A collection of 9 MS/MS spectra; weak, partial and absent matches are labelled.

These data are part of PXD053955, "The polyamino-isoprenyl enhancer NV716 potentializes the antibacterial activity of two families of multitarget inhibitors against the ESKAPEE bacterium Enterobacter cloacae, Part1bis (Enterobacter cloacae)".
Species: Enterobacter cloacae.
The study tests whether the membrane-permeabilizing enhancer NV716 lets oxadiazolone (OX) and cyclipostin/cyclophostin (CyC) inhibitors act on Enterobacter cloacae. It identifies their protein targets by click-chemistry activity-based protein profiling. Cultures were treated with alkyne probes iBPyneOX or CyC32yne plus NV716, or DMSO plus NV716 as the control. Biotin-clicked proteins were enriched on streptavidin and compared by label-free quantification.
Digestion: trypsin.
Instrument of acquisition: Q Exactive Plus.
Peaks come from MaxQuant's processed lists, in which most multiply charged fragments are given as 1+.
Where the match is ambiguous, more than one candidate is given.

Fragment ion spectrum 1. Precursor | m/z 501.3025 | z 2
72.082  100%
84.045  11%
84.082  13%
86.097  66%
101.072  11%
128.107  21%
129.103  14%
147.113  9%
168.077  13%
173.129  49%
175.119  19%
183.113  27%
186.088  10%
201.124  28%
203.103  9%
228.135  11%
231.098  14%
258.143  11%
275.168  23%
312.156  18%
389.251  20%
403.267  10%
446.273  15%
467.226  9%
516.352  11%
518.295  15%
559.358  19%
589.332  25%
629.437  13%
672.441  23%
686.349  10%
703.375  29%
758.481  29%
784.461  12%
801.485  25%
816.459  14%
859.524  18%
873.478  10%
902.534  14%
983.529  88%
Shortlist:
* VTELLK[Carbamyl]QK | fairly high, 90%
Fragment ions: Imm-V at 72.08 | Imm-E-H2O at 84.05 | Imm-K-NH3 at 84.08 | Imm-L/I at 86.10 | Imm-Q at 101.07 | y1-H2O at 129.10 | y1 at 147.11 | a2 at 173.13 | b2-H2O at 183.11 | b2 at 201.12 | internal TE-CO at 203.10 | internal TE at 231.10 | y2-NH3 at 258.14 | y2 at 275.17 | b3-H2O at 312.16 | y3 at 446.27 | y4 at 559.36 | y5 at 672.44 | y6-NH3 at 784.46 | y6 at 801.49 | y7 at 902.53

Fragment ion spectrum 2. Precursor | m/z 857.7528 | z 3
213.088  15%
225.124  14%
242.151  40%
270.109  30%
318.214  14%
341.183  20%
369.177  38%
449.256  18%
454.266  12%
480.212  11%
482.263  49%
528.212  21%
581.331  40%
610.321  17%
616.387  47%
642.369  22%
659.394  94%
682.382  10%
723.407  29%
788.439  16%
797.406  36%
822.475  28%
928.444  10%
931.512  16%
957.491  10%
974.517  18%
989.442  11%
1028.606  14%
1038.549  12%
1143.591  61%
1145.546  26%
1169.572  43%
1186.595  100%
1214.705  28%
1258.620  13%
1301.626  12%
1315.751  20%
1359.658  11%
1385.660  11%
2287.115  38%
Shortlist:
* IQPGDVLVTDMTDPDWEPIMK[Carbamyl]K | fairly high, 90%
Fragment ions: internal DP at 213.09 | b2-NH3 at 225.12 | b2 at 242.15 | internal PGD at 270.11 | y2 at 318.21 | internal PGDV at 369.18 | y3 at 449.26 | internal PGDVL at 482.26 | internal PDWE at 528.21 | internal PGDVLV at 581.33 | b6 at 610.32 | y5-NH3 at 642.37 | y5 at 659.39 | b7 at 723.41 | y6 at 788.44 | b8 at 822.48 | y7-NH3 at 957.49 | y7 at 974.52 | b10 at 1038.55 | y9 at 1186.60 | y10 at 1301.63 | b13 at 1385.66

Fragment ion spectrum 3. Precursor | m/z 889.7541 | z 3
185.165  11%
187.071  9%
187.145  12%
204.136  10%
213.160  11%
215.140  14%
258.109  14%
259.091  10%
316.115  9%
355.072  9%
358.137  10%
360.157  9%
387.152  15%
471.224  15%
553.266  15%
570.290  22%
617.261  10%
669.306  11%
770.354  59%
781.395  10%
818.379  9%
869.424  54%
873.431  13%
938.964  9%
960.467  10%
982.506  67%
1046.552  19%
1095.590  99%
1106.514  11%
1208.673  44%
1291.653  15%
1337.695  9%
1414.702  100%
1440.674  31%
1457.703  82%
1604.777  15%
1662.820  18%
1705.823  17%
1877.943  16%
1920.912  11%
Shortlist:
* AGEEFTIDVTFPEEYHAENLK[Carbamyl]GK | very low, 30%
* anything else | medium, 70%
Fragment ions: y2 at 204.14 | b3 at 258.11 | internal GEE at 316.12 | b4 at 387.15 | b6-H2O at 617.26 | y16 2+ at 960.47 | y12-NH3 at 1440.67 | y12 at 1457.70 | y13 at 1604.78 | y14 at 1705.82

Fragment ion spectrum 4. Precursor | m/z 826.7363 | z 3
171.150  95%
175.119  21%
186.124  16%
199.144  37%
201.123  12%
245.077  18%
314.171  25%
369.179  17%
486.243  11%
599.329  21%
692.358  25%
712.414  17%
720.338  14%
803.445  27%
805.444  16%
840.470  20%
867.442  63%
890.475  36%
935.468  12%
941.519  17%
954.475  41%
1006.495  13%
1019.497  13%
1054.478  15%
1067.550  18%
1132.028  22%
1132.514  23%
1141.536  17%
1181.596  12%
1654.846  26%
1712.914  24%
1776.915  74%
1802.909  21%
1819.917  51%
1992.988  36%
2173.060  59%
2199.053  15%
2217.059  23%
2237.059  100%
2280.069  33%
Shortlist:
* VVDESEPFAHEK[Carbamyl]LSPTLAM[Oxidation]YR | very low, 35%
* anything else | medium, 65%
Fragment ions: a2 at 171.15 | y1 at 175.12 | b2 at 199.14 | b3 at 314.17 | y7-CH4SO at 803.45 | y7 at 867.44 | y8-CH4SO at 890.48 | y8 at 954.48 | y9 at 1067.55 | y19-NH3 2+ at 1132.03 | y15-NH3 at 1802.91 | y15 at 1819.92 | y19 at 2280.07

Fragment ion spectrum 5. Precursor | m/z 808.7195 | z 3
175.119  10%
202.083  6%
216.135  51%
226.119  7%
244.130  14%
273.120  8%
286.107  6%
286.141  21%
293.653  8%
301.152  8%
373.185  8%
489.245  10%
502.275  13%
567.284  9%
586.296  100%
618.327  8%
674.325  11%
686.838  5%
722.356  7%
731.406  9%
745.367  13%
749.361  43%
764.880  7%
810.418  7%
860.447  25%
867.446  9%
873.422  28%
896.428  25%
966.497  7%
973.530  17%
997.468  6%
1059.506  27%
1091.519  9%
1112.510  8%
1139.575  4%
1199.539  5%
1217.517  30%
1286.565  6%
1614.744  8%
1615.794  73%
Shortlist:
* [Carbamidomethyl]-SVGATTHVGVTASSDTFYPGQER | medium, 70%
* anything else | very low, 30%
Fragment ions: y1 at 175.12 | a2 at 216.14 | b2-H2O at 226.12 | b2 at 244.13 | y5 2+ at 293.65 | b3 at 301.15 | y4 at 489.25 | y5 at 586.30 | y6 at 749.36 | b16 2+ at 764.88 | b8 at 810.42 | b9 at 867.45 | y7 at 896.43 | b10 at 966.50 | y8 at 997.47 | y9 at 1112.51 | y10 at 1199.54 | y11 at 1286.57 | y15 at 1614.74

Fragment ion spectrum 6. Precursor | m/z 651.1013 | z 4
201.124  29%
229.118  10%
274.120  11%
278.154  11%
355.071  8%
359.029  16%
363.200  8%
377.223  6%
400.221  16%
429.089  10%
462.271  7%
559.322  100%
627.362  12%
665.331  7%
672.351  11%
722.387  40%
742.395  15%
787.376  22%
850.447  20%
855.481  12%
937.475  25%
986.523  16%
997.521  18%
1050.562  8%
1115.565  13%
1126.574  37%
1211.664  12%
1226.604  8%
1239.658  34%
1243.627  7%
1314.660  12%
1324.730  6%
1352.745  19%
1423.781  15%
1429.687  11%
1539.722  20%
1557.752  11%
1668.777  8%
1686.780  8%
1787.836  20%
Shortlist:
* VDLNRPMK[Carbamyl]EILAQLSQYPVSTR | fairly high, 85%
* anything else | very low, 15%
Fragment ions: internal LS at 201.12 | internal DL at 229.12 | y3 at 363.20 | internal AQLS at 400.22 | y4 at 462.27 | y5 at 559.32 | y6 at 722.39 | y7 at 850.45 | y8 at 937.48 | b8 at 997.52 | y9 at 1050.56 | b9 at 1126.57 | a10 at 1211.66 | b10 at 1239.66 | b11 at 1352.75 | b12 at 1423.78

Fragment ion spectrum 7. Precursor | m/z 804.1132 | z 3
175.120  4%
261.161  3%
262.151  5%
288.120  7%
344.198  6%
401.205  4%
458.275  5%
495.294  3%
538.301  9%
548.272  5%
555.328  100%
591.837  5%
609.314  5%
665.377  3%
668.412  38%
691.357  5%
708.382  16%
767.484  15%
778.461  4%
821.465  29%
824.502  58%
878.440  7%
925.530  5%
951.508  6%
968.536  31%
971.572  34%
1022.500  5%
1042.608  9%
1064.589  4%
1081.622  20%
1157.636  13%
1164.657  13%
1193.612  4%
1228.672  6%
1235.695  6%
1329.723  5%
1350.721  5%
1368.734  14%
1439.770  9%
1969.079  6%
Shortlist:
* AGHATK[Carbamyl]VIFLTADAFGVLPPVSR | fairly high, 90%
Fragment ions: y1 at 175.12 | internal IF at 261.16 | y2 at 262.15 | internal TAD at 288.12 | y3-NH3 at 344.20 | internal LTAD at 401.21 | y4 at 458.28 | y5-NH3 at 538.30 | y5 at 555.33 | b11 2+ at 591.84 | b6 at 609.31 | y6 at 668.41 | b7-NH3 at 691.36 | b7 at 708.38 | y7 at 767.48 | b8 at 821.47 | y8 at 824.50 | b9-NH3 at 951.51 | b9 at 968.54 | y9 at 971.57 | y10 at 1042.61 | b10-NH3 at 1064.59 | b10 at 1081.62 | y11 at 1157.64 | b11-H2O at 1164.66 | y12 at 1228.67 | b12-H2O at 1235.70 | y13 at 1329.72 | b13-H2O at 1350.72 | b13 at 1368.73 | b14 at 1439.77

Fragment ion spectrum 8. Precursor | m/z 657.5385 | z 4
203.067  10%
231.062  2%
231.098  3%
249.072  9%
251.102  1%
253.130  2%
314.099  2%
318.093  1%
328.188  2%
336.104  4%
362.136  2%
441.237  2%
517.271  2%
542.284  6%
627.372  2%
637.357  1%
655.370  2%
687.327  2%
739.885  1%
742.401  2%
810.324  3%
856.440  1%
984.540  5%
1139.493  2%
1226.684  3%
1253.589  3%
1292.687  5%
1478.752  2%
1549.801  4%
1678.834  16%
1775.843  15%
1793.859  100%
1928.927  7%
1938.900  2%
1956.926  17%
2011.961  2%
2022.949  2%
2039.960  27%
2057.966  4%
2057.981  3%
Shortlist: unknown

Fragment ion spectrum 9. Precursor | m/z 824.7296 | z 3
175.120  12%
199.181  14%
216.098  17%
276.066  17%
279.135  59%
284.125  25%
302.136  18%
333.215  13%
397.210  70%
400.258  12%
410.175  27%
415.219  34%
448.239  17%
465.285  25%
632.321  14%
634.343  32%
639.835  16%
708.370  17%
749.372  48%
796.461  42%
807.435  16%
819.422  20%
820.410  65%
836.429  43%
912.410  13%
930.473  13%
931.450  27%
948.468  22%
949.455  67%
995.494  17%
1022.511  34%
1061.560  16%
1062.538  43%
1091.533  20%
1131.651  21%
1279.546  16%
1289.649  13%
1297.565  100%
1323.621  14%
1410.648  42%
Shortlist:
* NTLLHEQWC[Carbamidomethyl]DLLEAN[Deamidated]SVDSVK | high, 99%
Fragment ions: b2 at 216.10 | internal C[Carbamidomethyl]D at 276.07 | internal N[Deamidated]SV-H2O at 284.13 | internal N[Deamidated]SV at 302.14 | y3 at 333.22 | y4 at 448.24 | internal TLLH at 465.29 | y6 at 634.34 | b6 at 708.37 | y7 at 749.37 | y8 at 820.41 | b7 at 836.43 | y9-H2O at 931.45 | y9 at 949.46 | b8 at 1022.51 | y10 at 1062.54 | b10-H2O at 1279.55 | b10 at 1297.57 | b11 at 1410.65